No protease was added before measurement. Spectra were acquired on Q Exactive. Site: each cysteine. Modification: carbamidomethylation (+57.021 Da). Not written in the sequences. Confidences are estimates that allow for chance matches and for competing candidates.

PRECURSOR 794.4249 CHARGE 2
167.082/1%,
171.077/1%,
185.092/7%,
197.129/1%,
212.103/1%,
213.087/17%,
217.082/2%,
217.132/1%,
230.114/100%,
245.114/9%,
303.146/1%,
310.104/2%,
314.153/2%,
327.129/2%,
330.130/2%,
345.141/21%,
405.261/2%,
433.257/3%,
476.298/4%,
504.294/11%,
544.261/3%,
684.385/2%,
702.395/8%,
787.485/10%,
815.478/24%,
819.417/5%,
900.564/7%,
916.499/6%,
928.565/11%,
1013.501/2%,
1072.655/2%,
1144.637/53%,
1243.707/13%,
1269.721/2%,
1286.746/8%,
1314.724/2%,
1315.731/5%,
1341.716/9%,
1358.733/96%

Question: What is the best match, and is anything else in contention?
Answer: RYLAPTILTDVDPN 0.99

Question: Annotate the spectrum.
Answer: 230.114 is y2, 345.141 is y3, 433.257 is b3, 504.294 is b4, 702.395 is b6, 815.478 is b7, 928.565 is b8, 1144.637 is b10, 1243.707 is b11, 1358.733 is b12, 212.103 is y2-18, 213.087 is y2-17, 327.129 is y3-18, 303.146 is b2-17, 684.385 is b6-18, 1341.716 is b12-17, 405.261 is a3, 476.298 is a4, 787.485 is a7, 900.564 is a8, 217.082 is int. TD, 330.130 is int. DVD

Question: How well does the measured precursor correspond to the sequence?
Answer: Calculated m/z: 794.4225; error: +3.0 ppm.

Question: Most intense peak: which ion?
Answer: You are looking at y2 at m/z 230.114, which corresponds to the last 2 residues (PN), charge 1+.

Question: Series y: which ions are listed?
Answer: y2 and y3.

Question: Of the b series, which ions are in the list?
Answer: b3, b4, b6, b7, b8, b10, b11 and b12.